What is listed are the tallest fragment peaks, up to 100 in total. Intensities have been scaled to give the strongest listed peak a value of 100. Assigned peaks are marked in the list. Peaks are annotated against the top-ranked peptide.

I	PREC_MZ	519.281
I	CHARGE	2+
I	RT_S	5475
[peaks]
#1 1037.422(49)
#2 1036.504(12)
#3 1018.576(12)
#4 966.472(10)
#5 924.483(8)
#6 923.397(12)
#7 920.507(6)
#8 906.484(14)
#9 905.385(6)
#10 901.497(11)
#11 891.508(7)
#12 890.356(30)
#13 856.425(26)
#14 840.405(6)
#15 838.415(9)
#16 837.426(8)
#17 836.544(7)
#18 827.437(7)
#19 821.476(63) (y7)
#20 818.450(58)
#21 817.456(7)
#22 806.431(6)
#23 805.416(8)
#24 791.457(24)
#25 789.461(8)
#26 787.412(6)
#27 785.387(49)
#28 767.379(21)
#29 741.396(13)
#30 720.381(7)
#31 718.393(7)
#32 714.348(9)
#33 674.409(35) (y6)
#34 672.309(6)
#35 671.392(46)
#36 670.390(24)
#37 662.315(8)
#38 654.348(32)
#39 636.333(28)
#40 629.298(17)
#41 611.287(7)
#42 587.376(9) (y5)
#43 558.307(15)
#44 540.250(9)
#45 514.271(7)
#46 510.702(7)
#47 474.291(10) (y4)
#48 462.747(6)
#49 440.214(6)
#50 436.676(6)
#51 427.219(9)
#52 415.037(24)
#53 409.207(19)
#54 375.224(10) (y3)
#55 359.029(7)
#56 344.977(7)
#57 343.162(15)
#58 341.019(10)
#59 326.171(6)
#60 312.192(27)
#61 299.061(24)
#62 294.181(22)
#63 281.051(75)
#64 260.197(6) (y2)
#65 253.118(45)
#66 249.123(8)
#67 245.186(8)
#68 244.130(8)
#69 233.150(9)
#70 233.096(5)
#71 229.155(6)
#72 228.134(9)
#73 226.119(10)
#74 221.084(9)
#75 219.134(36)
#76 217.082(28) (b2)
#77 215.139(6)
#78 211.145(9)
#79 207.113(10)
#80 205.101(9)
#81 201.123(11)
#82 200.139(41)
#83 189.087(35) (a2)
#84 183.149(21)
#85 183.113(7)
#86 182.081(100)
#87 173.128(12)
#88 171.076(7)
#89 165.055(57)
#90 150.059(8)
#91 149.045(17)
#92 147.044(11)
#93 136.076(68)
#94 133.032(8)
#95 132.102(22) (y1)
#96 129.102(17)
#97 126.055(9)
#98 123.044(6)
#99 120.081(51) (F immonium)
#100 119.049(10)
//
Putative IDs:
1. SEFSLVDKL (confidence 0.90)
Mods: none
Calculated mass: 1036.5441 Da
Explained intensity: 15%
Backbone bonds with an ion: 7 of 8
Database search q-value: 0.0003
From protein: E3 ubiquitin-protein ligase RNF213 (RNF213, Q63HN8)
Species: Homo sapiens
Measured neutral mass: 1036.547 Da
Order not shown by the fragments: S1-E2
Likely also present: NIDPITMAY [z=2] - 182.081: y1, 228.134: b2, 253.118: y2, 343.162: b3, 440.214: b4, 654.348: b6, 785.387: b7, 856.425: b8

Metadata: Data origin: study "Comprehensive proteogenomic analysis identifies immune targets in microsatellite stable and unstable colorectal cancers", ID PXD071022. The sample was prepared from Homo sapiens. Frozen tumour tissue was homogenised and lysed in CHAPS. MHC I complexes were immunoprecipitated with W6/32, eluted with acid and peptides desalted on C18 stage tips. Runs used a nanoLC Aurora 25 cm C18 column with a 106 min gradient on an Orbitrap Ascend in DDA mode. The sample: material: primary tumor tissue (large intestine); clinical group: colorectal adenocarcinoma; extract: HLA class I peptides (W6/32 immunoprecipitation). Digestion enzyme: none used. Instrument | Orbitrap Ascend.